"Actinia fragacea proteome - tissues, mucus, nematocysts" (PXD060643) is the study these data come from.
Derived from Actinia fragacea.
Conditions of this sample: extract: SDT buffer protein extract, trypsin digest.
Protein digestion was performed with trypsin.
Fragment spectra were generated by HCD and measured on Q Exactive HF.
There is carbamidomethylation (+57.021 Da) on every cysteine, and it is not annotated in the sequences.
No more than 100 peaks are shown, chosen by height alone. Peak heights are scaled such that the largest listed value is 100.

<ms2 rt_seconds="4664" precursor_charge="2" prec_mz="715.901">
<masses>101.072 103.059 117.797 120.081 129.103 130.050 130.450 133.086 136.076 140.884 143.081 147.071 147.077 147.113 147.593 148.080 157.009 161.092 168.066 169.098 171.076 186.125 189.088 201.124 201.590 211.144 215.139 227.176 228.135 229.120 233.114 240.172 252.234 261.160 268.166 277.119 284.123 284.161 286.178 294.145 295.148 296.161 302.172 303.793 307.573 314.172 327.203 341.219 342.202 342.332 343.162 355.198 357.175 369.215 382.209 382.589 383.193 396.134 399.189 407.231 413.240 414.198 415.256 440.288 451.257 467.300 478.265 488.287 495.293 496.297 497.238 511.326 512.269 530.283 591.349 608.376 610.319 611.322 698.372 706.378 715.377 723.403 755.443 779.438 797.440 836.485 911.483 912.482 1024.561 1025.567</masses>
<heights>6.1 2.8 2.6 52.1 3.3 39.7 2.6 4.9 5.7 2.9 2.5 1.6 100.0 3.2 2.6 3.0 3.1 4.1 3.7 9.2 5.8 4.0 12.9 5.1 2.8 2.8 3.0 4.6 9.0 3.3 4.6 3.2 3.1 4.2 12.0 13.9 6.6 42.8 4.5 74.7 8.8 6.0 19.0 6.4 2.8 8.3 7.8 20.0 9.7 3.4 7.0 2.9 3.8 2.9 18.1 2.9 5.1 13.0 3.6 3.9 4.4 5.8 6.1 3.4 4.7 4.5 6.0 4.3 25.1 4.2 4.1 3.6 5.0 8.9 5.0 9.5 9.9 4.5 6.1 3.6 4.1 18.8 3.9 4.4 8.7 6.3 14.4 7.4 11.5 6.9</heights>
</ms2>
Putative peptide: STLLDPAVNLLFQ (prob. 0.99)
Monoisotopic mass: 1429.7817 Da
Explained intensity: 74%
Source protein: Pre-mRNA-splicing regulator WTAP-like (LOC116295831, A0A6P8HW96)
Protein positions: 127-139
Measured neutral mass: 1429.787 Da
Specificity: one end was not made by the enzyme
Residues whose order the peaks leave open: S1-T2, P6-A7
Peak labels: 147.077 (y1+), 294.145 (y2+), 407.231 (y3+), 189.088 (b2+), 302.172 (b3+), 415.256 (b4+), 530.283 (b5+), 698.372 (b7+), 797.440 (b8+), 911.483 (b9+), 1024.561 (b10+), 130.050 (y1-NH3+), 277.119 (y2-NH3+), 171.076 (b2-H2O+), 284.161 (b3-H2O+), 512.269 (b5-H2O+), 779.438 (b8-H2O+), 161.092 (a2+), 169.098 (internal PA), 201.124 (internal LD-CO), 215.139 (internal TL), 227.176 (internal LL), 228.135 (internal NL), 229.120 (internal LD), 261.160 (internal LF), 268.166 (internal PAV), 284.123 (internal DPA), 327.203 (internal VNL), 341.219 (internal NLL), 342.202 (internal LLD), 382.209 (internal PAVN), 383.193 (internal DPAV), 440.288 (internal VNLL), 488.287 (internal NLLF), 495.293 (internal PAVNL), 608.376 (internal PAVNLL), 101.072 (imm Q), 120.081 (imm F), 148.080 (y1+ M+1), 295.148 (y2+ M+1), 496.297 (internal PAVNL M+1), 912.482 (b9+ M+1), 1025.567 (b10+ M+1)